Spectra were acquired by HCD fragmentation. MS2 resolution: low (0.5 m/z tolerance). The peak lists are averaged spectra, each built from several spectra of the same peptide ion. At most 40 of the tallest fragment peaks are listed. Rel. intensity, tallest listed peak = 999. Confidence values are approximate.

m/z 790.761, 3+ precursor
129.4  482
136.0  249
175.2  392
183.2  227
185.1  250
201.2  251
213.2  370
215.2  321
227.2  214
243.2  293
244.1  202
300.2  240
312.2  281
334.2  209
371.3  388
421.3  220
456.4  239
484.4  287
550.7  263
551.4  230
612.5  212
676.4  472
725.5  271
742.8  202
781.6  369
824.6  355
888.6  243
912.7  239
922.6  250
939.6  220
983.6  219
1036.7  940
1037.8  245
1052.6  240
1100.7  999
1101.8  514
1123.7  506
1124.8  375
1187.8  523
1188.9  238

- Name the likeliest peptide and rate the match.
  IEQLTQQAASISPDVIQM[Oxidation]LLR
Confidence: 99%
Competing matches: none found

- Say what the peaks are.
  175.2 [y1] | 201.2 [y3++] | 676.4 [y5] | 888.6 [y7] | 1100.7 [y9] | 1187.8 [y10] | 243.2 [b2] | 371.3 [b3] | 484.4 [b4] | 983.6 [b9] | 1052.6 [b10-H2O] | 215.2 [a2] | 456.4 [a4] | 1101.8 [y9 isotope] | 1188.9 [y10 isotope]

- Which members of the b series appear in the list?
  b2, b3, b4 and b9.